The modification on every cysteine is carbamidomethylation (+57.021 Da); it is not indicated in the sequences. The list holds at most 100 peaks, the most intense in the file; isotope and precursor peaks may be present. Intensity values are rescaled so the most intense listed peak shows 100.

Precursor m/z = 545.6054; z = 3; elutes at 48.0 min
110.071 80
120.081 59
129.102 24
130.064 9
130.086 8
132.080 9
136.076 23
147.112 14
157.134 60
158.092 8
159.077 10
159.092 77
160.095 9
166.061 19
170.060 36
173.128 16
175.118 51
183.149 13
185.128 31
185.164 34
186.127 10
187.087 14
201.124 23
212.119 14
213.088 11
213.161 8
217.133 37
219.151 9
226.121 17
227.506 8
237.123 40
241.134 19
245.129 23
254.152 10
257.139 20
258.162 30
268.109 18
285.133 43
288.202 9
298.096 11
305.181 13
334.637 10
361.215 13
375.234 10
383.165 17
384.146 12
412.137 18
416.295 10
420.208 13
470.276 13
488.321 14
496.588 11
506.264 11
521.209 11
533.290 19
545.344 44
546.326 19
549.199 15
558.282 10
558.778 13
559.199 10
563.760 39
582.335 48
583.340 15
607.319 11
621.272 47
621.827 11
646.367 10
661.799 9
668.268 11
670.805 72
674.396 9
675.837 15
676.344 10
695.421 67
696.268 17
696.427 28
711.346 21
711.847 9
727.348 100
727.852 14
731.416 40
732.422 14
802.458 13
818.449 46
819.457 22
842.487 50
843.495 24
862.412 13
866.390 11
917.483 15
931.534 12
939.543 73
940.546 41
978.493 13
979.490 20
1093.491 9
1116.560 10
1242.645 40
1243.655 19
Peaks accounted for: 175.118 (y1 +R) | 288.202 (y2 +I) | 582.335 (y4 +FF) | 695.421 (y5 +L) | 842.487 (y6 +F) | 939.543 (y7 +P) | 470.276 (y7^2) | 675.837 (y10^2 +CNH) | 285.133 (b2 +FH) | 559.199 (b4 +CN) | 696.268 (b5 +H) | 158.092 (y1-NH3) | 257.139 (a2) | 668.268 (a5) | 412.137 (int. HCN) | 549.199 (int. HCNH) | 110.071 (imm. H) | 120.081 (imm. F) | 583.340 (y4 13C) | 676.344 (y10^2 13C) | 696.427 (y5 13C) | 843.495 (y6 13C) | 940.546 (y7 13C)
Peptide: FHCNHPFLFFIR
Match confidence: 99%
Modified residues: only the fixed ones
Monoisotopic mass: 1633.7976 Da
Mass error: -2.0 ppm
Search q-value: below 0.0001
Measured neutral mass: 1633.794 Da
Apparently also in the isolation window: GTLSGWILSR, 2+, precursor 545.31. Ions: 159.077 (b2) | 375.234 (y3) | 488.321 (y4) | 674.396 (y5) | 731.416 (y6) | 818.449 (y7) | 931.534 (y8)

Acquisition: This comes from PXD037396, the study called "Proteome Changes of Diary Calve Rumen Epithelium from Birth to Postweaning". Species of origin: Bos taurus. Cleavage enzyme: trypsin. Fragmentation by HCD; spectra measured on Q Exactive HF.